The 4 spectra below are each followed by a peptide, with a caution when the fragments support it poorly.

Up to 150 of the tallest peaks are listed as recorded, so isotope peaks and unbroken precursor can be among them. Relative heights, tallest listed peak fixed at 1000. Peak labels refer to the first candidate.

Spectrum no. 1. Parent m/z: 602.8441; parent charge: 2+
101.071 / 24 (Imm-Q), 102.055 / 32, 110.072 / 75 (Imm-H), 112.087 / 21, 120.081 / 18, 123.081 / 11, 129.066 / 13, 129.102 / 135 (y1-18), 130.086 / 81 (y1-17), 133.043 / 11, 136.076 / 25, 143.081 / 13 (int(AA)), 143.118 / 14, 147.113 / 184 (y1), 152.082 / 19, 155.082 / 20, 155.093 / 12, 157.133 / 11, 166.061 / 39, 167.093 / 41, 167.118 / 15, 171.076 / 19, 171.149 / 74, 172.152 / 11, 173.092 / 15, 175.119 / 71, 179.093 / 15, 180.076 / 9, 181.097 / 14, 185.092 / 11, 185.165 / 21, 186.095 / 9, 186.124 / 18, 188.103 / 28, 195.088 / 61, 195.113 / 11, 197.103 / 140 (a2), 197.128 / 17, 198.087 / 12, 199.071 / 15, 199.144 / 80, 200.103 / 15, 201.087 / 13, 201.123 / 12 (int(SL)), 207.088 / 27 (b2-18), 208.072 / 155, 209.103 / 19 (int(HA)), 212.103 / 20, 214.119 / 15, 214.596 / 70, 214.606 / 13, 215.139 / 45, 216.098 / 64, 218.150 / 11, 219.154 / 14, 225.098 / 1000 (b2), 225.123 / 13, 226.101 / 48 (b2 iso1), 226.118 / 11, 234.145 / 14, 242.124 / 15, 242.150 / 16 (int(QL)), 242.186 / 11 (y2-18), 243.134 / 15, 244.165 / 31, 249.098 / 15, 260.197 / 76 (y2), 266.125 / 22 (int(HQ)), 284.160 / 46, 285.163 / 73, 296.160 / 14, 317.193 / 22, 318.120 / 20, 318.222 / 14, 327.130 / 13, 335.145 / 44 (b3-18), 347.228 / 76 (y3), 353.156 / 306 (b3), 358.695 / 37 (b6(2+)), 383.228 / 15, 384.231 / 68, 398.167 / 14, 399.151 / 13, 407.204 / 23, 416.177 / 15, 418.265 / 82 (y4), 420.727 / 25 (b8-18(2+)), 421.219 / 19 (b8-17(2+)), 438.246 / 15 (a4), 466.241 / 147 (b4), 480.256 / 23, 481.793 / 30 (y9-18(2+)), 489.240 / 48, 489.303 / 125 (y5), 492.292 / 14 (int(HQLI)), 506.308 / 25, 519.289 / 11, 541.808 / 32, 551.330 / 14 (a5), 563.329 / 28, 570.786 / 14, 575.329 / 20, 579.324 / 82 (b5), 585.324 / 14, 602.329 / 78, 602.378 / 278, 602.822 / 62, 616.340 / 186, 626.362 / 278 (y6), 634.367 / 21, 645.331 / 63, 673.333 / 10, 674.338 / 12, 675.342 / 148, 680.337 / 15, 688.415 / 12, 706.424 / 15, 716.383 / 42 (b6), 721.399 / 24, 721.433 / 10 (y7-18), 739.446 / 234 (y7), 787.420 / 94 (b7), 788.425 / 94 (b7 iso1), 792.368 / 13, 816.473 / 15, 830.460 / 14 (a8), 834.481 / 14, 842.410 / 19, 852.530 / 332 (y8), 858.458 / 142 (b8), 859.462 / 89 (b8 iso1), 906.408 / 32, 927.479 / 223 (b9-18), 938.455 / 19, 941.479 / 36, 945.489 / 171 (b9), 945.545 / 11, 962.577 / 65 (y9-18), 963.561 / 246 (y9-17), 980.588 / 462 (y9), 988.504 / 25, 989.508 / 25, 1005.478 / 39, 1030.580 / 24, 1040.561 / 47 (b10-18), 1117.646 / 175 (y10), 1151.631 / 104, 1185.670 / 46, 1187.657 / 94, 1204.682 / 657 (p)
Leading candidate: SHQLIHAASLK
Assignment confidence: 99%
PTMs: none
Molecular formula: C53H89N17O15
Explained intensity: 65%
Bonds covered: 10 of 10

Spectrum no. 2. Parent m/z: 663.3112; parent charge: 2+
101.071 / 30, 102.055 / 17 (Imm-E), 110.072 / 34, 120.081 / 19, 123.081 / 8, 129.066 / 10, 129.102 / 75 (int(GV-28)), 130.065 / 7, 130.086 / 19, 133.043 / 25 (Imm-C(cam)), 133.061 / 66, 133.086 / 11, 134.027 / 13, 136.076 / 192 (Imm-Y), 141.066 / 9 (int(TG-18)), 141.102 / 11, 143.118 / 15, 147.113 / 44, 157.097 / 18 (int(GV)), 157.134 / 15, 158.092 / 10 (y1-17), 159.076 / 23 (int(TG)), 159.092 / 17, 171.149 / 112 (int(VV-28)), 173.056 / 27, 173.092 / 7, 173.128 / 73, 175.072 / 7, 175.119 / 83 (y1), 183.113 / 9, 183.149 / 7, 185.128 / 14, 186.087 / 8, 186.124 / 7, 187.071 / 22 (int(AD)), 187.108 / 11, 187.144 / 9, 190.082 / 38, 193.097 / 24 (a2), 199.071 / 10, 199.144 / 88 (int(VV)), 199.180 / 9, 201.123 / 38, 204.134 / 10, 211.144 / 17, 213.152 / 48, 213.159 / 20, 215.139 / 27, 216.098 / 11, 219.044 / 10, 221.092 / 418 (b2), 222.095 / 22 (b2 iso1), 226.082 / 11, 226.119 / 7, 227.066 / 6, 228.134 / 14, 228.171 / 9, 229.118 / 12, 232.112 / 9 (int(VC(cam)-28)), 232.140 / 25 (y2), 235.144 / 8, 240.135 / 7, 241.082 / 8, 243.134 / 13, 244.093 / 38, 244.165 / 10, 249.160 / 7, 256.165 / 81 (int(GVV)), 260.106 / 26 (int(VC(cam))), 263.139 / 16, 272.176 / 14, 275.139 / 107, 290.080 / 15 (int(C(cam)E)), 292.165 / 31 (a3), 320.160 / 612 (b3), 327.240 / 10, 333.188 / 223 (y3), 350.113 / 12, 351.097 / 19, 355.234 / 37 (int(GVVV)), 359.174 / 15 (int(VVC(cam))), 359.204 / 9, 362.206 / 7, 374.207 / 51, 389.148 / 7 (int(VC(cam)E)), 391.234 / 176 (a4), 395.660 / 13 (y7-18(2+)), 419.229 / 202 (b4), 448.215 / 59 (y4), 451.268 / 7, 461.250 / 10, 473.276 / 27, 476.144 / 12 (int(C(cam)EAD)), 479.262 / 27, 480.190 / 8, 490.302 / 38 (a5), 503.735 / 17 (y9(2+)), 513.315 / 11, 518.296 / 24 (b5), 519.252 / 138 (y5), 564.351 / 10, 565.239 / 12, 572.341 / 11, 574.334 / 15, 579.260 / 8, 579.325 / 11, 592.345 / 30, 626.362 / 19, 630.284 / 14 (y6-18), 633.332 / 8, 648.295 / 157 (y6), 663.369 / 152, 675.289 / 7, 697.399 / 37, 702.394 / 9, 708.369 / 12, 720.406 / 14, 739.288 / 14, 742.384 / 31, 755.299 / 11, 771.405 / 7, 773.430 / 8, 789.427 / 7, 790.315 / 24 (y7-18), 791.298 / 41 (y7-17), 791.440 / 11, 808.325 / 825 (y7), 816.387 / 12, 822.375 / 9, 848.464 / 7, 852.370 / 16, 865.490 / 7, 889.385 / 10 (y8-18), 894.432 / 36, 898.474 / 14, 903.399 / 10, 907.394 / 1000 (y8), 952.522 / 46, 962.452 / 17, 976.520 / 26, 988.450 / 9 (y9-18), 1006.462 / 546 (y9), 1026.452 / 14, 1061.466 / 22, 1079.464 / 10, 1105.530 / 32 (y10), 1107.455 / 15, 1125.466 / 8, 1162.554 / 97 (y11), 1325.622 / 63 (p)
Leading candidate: YGVVVC(cam)EADTGR
Assignment confidence: 99%
PTMs: carbamidomethylation on C6
Molecular formula: C55H88N16O20S
Explained intensity: 75%
Bonds covered: 11 of 11

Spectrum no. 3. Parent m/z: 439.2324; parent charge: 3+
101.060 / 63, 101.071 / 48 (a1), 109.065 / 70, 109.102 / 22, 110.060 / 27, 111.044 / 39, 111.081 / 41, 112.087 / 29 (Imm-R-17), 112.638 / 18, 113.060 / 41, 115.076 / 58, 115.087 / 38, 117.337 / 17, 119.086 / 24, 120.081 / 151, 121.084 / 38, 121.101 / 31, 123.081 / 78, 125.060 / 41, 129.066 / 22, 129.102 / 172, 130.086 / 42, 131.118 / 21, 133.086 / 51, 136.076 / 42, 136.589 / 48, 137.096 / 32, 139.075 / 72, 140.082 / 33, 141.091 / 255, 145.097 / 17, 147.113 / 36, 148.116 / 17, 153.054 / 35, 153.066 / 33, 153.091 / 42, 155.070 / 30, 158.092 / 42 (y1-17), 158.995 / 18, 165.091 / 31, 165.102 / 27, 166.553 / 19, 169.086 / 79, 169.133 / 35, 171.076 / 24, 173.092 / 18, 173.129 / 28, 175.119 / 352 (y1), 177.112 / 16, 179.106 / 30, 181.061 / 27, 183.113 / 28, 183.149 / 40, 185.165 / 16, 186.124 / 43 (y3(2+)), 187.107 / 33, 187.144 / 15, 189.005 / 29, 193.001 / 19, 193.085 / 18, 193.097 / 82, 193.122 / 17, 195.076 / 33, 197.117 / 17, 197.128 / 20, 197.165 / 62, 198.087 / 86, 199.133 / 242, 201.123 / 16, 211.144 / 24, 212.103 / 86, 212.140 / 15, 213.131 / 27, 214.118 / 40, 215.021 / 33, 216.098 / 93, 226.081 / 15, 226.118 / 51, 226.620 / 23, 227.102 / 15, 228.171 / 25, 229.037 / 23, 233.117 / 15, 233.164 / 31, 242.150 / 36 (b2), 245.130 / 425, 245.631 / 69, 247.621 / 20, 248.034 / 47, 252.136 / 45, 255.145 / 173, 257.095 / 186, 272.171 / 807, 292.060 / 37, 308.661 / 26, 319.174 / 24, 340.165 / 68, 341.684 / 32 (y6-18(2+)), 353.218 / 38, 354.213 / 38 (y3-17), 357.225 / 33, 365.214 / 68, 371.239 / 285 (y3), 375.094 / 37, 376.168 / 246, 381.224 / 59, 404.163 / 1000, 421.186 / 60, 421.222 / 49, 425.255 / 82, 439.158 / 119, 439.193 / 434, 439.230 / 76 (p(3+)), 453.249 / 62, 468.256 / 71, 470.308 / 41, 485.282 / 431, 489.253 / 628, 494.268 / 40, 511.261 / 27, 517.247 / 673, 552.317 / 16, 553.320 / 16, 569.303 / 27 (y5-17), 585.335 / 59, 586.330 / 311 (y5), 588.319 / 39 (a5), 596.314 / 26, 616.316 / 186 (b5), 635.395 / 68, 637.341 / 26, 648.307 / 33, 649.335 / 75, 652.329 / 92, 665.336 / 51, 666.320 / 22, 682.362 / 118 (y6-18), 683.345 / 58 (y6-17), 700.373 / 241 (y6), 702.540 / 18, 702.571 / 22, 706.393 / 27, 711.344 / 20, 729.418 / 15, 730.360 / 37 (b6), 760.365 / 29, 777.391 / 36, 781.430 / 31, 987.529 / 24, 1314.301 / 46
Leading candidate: QITIC(cam)NQSPVR
Assignment confidence: 65%
Alternatives: QITIC(cam)NQSVPR - 25%

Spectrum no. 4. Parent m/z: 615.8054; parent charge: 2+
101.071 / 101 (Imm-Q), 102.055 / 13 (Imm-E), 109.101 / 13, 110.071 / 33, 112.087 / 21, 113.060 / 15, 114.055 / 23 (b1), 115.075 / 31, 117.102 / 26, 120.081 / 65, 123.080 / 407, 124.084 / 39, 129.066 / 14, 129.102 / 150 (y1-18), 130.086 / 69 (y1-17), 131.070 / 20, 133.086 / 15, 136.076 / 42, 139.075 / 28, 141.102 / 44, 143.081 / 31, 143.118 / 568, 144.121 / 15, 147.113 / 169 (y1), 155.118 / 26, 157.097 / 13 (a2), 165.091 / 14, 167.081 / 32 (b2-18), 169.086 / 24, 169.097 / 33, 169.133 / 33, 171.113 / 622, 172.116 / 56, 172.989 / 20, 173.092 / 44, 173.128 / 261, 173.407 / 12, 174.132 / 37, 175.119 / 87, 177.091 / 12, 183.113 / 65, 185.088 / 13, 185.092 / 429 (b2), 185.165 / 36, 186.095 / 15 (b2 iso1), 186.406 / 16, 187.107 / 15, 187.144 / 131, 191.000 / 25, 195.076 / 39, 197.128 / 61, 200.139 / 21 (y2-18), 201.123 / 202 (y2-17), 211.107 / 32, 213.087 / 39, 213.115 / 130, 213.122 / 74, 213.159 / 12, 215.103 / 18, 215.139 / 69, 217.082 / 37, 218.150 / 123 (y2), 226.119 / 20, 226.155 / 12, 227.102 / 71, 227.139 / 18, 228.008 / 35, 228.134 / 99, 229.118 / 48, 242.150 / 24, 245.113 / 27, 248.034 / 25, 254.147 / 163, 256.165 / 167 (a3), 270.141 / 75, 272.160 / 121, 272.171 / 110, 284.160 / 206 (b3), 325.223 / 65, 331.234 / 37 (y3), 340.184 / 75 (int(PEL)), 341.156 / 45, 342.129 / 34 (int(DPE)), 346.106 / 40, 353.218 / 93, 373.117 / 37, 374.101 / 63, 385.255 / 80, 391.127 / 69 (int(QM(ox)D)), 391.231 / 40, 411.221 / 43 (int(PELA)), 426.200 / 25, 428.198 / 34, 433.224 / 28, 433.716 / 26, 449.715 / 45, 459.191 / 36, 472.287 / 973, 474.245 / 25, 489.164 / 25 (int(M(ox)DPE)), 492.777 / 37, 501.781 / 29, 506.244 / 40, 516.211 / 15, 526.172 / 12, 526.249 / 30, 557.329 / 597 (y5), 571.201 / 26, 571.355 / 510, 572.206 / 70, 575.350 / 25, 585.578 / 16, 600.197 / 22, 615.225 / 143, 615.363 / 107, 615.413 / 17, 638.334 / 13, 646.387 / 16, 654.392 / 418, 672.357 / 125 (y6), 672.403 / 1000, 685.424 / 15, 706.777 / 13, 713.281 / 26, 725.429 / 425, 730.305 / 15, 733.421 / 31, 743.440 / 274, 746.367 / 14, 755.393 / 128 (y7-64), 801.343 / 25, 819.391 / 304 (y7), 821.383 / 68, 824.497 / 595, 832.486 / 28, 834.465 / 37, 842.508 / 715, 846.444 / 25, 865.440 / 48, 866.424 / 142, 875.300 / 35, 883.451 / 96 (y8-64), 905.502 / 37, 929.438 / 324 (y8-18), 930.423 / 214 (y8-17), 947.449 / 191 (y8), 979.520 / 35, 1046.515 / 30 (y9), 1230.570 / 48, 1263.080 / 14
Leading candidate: (ac)-AAVQM(ox)DPELAK
Assignment confidence: 99%
PTMs: acetylation on the N-terminus and oxidation on M5
Molecular formula: C52H87N13O19S
Explained intensity: 26%
Bonds covered: 9 of 10

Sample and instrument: Material from Homo sapiens was analysed. Proteolysis was carried out with trypsin. Instrument used: Q Exactive HF. Peaks come from MaxQuant's processed lists, in which most multiply charged fragments are given as 1+.